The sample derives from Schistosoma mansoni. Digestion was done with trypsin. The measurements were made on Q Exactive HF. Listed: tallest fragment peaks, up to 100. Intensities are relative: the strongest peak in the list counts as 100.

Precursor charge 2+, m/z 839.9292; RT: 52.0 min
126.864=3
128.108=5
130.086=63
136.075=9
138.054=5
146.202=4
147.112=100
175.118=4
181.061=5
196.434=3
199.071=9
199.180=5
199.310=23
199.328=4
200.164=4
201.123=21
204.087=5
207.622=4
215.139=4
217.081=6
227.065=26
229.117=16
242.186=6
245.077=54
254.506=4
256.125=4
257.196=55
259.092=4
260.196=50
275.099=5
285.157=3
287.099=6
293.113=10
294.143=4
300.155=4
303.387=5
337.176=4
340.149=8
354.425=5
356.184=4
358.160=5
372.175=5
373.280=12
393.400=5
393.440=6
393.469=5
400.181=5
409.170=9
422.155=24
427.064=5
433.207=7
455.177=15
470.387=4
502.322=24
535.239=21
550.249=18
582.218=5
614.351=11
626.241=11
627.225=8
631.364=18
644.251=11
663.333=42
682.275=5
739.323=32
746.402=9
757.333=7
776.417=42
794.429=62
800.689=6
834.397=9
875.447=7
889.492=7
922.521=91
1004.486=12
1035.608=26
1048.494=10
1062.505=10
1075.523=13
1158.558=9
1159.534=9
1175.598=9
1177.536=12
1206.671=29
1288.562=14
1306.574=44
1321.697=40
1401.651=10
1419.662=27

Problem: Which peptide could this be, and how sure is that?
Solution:
1) EDLDGNIKYEELIK	99%

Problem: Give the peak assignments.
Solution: 130.086 [y1-NH3], 136.075 [immonium Y], 147.112 [y1], 201.123 [DL-CO internal], 217.081 [a2], 227.065 [b2-H2O], 229.117 [DL internal], 242.186 [y2-H2O], 245.077 [b2], 259.092 [EE internal], 260.196 [y2], 285.157 [GNI internal], 287.099 [DGN internal], 293.113 [YE internal], 340.149 [b3-H2O], 358.160 [b3], 372.175 [EEL internal], 373.280 [y3], 400.181 [LDGN internal], 422.155 [YEE internal], 455.177 [b4-H2O], 502.322 [y4], 535.239 [YEEL internal], 550.249 [KYEE internal], 626.241 [b6-H2O], 627.225 [b6-NH3], 631.364 [y5], 644.251 [b6], 739.323 [b7-H2O], 757.333 [b7], 776.417 [y6-H2O], 794.429 [y6], 922.521 [y7], 1035.608 [y8], 1048.494 [b9], 1159.534 [b10-H2O], 1177.536 [b10], 1206.671 [y10], 1288.562 [b11-H2O], 1306.574 [b11], 1321.697 [y11], 1401.651 [b12-H2O], 1419.662 [b12]

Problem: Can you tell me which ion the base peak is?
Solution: m/z 147.112 is identified as y1, representing the last residue (K), charge 1+.

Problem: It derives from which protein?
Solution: Putative myosin light chain 1 (A0A3Q0KF84), residues 135 to 148.

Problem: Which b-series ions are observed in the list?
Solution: b2, b3, b6, b7, b9, b10, b11 and b12.